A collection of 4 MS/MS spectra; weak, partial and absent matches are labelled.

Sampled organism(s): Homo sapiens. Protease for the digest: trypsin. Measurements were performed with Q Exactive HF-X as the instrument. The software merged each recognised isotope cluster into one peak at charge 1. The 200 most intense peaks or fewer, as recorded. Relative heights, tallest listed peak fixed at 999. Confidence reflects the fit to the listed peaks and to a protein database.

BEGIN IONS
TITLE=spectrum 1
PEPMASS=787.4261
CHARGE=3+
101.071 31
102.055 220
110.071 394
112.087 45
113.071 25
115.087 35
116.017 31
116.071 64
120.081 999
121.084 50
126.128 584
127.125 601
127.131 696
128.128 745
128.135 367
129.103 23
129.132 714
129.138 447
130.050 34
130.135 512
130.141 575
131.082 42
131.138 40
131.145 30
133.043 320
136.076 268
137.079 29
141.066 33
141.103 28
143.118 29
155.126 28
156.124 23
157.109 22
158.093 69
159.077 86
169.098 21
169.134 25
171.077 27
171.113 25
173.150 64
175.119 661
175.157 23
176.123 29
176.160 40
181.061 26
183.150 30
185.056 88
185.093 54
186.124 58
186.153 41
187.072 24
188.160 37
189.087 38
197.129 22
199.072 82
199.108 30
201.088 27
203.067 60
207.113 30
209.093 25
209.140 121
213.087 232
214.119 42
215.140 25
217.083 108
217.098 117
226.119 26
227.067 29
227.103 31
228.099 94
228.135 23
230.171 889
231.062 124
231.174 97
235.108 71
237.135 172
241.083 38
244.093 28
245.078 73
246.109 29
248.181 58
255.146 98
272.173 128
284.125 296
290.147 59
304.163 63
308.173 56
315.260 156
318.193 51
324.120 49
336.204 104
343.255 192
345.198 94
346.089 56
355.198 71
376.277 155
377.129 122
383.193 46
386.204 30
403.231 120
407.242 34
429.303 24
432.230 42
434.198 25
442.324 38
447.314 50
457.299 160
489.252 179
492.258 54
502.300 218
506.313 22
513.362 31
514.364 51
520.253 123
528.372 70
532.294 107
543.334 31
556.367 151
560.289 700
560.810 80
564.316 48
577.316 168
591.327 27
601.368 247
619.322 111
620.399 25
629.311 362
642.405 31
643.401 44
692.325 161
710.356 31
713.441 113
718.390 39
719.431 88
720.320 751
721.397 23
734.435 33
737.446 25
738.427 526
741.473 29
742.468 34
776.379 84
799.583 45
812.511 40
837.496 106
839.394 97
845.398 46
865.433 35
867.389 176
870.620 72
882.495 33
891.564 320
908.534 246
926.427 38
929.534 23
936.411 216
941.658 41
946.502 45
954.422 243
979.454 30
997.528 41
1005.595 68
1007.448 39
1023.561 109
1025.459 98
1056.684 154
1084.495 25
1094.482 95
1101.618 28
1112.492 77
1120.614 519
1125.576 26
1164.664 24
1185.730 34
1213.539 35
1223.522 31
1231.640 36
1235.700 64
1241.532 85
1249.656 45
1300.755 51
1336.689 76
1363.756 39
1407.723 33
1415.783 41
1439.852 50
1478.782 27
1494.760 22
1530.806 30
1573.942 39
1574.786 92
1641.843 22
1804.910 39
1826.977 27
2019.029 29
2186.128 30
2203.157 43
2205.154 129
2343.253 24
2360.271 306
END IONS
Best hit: [TMT6plex]-INVYYNEATGN[Deamidated]K[TMT6plex]YVPR - likely, 80% or [TMT6plex]-INVYYN[Deamidated]EATGNK[TMT6plex]YVPR - long shot, 10%
Precursor neutral mass: 2359.256 Da
Fragment matches for the leading candidate: 175.119 y(1) +R, 272.173 y(2) +P, 186.124 y(3)^2+ +V, 891.564 y(5) +K[TMT6plex]Y, 1164.664 y(8) +TGN[Deamidated], 1235.700 y(9) +A, 1478.782 y(11) +NE, 1641.843 y(12) +Y, 1804.910 y(13) +Y, 343.255 b(1) +[TMT6plex]-I, 457.299 b(2) +N, 556.367 b(3) +V, 719.431 b(4) +Y, 882.495 b(5) +Y, 1125.576 b(7) +NE, 1826.977 b(12), 157.109 y(1)-H2O, 158.093 y(1)-NH3, 255.146 y(2)-NH3, 1336.689 b(10)-H2O, 315.260 a(1), 429.303 a(2), 528.372 a(3), 2360.271 parent, 102.055 immonium E, 112.087 immonium R-NH3, 136.076 immonium Y, 230.171 tag ion, 126.128 tag reporter, 127.125 tag reporter, 127.131 tag reporter, 128.128 tag reporter, 128.135 tag reporter, 129.132 tag reporter, 129.138 tag reporter, 130.135 tag reporter, 130.141 tag reporter, 131.138 tag reporter, 131.145 tag reporter, 137.079 immonium Y isotope, 176.123 y(1) isotope, 231.174 tag ion isotope

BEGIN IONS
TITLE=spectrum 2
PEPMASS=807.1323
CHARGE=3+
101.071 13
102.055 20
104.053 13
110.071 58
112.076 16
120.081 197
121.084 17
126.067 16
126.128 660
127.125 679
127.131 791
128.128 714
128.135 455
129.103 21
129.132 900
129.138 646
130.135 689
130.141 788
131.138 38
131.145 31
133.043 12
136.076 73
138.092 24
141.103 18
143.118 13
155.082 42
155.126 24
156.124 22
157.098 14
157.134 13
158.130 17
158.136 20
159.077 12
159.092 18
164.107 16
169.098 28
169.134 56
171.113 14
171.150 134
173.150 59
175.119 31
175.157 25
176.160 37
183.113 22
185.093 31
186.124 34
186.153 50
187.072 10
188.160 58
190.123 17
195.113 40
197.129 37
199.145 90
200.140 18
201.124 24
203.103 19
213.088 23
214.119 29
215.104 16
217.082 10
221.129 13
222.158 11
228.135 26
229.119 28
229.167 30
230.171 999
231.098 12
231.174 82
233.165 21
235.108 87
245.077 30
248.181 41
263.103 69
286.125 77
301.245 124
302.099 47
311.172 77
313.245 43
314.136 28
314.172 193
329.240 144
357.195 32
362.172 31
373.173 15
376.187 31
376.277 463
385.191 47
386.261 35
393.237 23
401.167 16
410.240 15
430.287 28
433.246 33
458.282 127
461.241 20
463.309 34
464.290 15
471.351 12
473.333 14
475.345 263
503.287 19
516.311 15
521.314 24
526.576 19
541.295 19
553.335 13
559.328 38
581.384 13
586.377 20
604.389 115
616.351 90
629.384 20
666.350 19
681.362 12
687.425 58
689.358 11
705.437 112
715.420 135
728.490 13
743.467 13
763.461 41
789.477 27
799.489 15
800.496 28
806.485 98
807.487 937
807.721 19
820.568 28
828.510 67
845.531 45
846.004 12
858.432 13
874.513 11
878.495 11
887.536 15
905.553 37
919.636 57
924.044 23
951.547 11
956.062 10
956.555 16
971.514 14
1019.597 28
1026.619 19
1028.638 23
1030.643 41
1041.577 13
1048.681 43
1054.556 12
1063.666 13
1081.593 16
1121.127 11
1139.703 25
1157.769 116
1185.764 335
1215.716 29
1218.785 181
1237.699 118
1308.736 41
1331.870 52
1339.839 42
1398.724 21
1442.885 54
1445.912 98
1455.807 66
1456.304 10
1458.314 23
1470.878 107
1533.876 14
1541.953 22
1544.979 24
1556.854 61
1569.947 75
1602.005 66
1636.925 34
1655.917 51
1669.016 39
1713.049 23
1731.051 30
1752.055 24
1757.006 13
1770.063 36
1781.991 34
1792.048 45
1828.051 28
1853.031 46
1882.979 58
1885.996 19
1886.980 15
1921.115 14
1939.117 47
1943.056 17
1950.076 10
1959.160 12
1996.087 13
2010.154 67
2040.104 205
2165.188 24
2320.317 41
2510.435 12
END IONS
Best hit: VVDFIDEGVNIGLEVK[TMT6plex]SK[TMT6plex] - near certain, 99%
Elemental formula: C104[13C]8H185N23[15N]2O33
Theoretical neutral mass: 2418.3776 Da
Matched intensity: 58%
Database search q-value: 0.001
Precursor neutral mass: 2418.375 Da
Fragment matches: 376.277 y(1) +K[TMT6plex], 463.309 y(2) +S, 820.568 y(3) +K[TMT6plex], 919.636 y(4) +V, 1048.681 y(5) +E, 581.384 y(6)^2+ +L, 1218.785 y(7) +G, 1331.870 y(8) +I, 1445.912 y(9) +N, 1544.979 y(10) +V, 1602.005 y(11) +G, 1731.051 y(12) +E, 1959.160 y(14) +ID, 2320.317 y(17) +VDF, 199.145 b(2) +VV, 314.172 b(3) +D, 461.241 b(4) +F, 689.358 b(6) +ID, 1713.049 y(12)-H2O, 1828.051 y(13)-H2O, 171.150 a(2), 433.246 a(4), 302.099 int. DEG, 362.172 int. VDF, 376.187 int. DFI, 401.167 int. DEGV, 586.377 int. EVK[TMT6plex], 102.055 immonium E, 120.081 immonium F, 230.171 tag ion, 126.128 tag reporter, 127.125 tag reporter, 127.131 tag reporter, 128.128 tag reporter, 128.135 tag reporter, 129.132 tag reporter, 129.138 tag reporter, 130.135 tag reporter, 130.141 tag reporter, 131.138 tag reporter, 131.145 tag reporter, 121.084 immonium F isotope, 231.174 tag ion isotope

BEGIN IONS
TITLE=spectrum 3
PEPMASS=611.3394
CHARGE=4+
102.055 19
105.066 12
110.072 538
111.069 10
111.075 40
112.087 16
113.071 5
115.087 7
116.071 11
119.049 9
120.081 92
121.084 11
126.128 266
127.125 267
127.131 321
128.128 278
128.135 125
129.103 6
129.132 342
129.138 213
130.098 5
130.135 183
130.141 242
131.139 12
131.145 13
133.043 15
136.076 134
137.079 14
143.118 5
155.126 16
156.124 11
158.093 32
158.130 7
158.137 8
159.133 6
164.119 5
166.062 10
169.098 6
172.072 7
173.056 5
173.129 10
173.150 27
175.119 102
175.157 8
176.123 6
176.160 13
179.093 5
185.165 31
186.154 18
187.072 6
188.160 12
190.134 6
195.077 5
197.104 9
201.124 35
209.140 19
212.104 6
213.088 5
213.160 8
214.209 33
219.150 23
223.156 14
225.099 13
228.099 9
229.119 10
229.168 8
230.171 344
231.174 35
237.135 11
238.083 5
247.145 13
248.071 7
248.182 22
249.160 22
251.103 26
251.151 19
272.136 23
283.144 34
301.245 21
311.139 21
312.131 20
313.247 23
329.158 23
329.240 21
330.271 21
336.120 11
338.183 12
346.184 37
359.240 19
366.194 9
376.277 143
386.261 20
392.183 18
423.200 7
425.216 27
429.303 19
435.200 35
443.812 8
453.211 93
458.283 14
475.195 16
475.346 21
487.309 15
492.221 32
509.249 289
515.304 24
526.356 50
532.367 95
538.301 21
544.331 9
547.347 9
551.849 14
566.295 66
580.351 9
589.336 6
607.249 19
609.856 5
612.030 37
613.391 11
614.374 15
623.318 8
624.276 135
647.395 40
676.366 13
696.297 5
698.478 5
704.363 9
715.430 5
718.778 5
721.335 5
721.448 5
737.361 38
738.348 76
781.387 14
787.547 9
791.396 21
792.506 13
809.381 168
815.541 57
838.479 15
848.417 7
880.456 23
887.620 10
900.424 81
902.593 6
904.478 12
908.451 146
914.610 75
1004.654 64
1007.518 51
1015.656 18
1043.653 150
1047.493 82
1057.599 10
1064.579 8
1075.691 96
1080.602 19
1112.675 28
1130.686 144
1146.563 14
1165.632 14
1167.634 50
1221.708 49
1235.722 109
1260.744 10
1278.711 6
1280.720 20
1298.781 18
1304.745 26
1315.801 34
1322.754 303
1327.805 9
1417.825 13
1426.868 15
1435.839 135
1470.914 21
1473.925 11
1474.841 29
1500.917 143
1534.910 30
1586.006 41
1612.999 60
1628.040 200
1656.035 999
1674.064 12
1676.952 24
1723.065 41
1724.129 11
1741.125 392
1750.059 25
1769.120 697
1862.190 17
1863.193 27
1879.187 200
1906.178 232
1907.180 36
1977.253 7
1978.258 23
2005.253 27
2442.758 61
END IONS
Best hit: DLSHIGDAVVISC[Carbamidomethyl]AK[TMT6plex]DGVK[TMT6plex] - near certain, 99%
Elemental formula: C100[13C]8H182N26[15N]2O33S
Theoretical neutral mass: 2441.3354 Da
Matched intensity: 44%
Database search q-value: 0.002
Precursor neutral mass: 2441.328 Da
Fragment matches: 376.277 y(1) +K[TMT6plex], 475.346 y(2) +V, 532.367 y(3) +G, 647.395 y(4) +D, 1004.654 y(5) +K[TMT6plex], 1075.691 y(6) +A, 1235.722 y(7) +C[Carbamidomethyl], 1322.754 y(8) +S, 1435.839 y(9) +I, 1534.910 y(10) +V, 229.119 b(2) +DL, 453.211 b(4) +SH, 566.295 b(5) +I, 623.318 b(6) +G, 738.348 b(7) +D, 809.381 b(8) +A, 908.451 b(9) +V, 1007.518 b(10) +V, 1304.745 y(8)-H2O, 1417.825 y(9)-H2O, 435.200 b(4)-H2O, 201.124 a(2), 425.216 a(4), 538.301 a(5), 781.387 a(8), 880.456 a(9), 338.183 int. LSH, 423.200 int. HIGD, 544.331 int. AK[TMT6plex]D, 589.336 int. C[Carbamidomethyl]AK[TMT6plex], 676.366 int. SC[Carbamidomethyl]AK[TMT6plex], 704.363 int. C[Carbamidomethyl]AK[TMT6plex]D, 110.072 immonium H, 133.043 immonium C(cam), 230.171 tag ion, 126.128 tag reporter, 127.125 tag reporter, 127.131 tag reporter, 128.128 tag reporter, 128.135 tag reporter, 129.132 tag reporter, 129.138 tag reporter, 130.135 tag reporter, 130.141 tag reporter, 131.139 tag reporter, 131.145 tag reporter, 111.075 immonium H isotope, 231.174 tag ion isotope

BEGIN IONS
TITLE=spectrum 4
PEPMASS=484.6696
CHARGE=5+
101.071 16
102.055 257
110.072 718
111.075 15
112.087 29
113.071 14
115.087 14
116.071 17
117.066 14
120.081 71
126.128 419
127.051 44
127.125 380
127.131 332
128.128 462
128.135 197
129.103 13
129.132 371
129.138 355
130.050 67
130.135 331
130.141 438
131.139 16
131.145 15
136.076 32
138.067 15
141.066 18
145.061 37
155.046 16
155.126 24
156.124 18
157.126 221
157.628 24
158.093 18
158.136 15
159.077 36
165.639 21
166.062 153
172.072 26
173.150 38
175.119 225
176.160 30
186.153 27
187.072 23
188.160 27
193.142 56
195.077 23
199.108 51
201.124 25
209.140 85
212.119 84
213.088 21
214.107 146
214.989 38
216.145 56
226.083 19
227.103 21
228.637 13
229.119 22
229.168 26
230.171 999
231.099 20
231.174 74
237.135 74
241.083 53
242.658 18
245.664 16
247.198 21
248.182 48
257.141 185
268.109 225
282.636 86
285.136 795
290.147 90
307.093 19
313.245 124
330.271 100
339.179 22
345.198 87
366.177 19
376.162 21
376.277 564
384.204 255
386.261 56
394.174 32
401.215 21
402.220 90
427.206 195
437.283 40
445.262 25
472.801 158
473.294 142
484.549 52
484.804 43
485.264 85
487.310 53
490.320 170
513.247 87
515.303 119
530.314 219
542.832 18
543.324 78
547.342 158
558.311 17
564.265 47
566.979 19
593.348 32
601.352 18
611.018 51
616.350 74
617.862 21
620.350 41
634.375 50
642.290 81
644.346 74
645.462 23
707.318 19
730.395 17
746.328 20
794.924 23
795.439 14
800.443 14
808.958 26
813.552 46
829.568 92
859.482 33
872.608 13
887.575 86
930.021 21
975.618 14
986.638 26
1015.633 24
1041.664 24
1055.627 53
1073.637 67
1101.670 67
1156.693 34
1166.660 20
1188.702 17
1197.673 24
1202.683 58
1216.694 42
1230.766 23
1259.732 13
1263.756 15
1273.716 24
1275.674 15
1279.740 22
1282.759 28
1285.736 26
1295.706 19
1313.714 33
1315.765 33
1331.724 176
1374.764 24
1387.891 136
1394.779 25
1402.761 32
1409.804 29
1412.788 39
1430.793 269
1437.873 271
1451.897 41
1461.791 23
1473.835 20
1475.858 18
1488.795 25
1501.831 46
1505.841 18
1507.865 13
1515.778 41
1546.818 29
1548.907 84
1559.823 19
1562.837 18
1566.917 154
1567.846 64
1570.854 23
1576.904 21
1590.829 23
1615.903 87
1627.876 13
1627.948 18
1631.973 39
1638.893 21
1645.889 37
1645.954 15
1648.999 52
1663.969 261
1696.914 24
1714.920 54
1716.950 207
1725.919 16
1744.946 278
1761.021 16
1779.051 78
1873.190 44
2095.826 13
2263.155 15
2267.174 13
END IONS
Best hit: FHVEEEGK[TMT6plex]GK[TMT6plex]DASGNK[TMT6plex] - near certain, 99%
Elemental formula: C97[13C]12H174N25[15N]3O33
Theoretical neutral mass: 2418.3112 Da
Matched intensity: 51%
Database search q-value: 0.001
Precursor neutral mass: 2418.312 Da
Fragment matches: 376.277 y(1) +K[TMT6plex], 490.320 y(2) +N, 245.664 y(2)^2+, 547.342 y(3) +G, 634.375 y(4) +S, 617.862 y(8)^2+, 1648.999 y(10) +GK[TMT6plex], 593.348 y(11)^3+ +E, 285.136 b(2) +FH, 384.204 b(3) +V, 513.247 b(4) +E, 642.290 b(5) +E, 1714.920 b(11), 473.294 y(2)-NH3, 530.314 y(3)-NH3, 1631.973 y(10)-NH3, 1761.021 y(11)-NH3, 1696.914 b(11)-H2O, 257.141 a(2), 366.177 int. HVE, 601.352 int. EGK[TMT6plex]G, 829.568 int. GK[TMT6plex]GK[TMT6plex], 887.575 int. K[TMT6plex]GK[TMT6plex]D, 102.055 immonium E, 110.072 immonium H, 120.081 immonium F, 230.171 tag ion, 126.128 tag reporter, 127.125 tag reporter, 127.131 tag reporter, 128.128 tag reporter, 128.135 tag reporter, 129.132 tag reporter, 129.138 tag reporter, 130.135 tag reporter, 130.141 tag reporter, 131.139 tag reporter, 131.145 tag reporter, 111.075 immonium H isotope, 231.174 tag ion isotope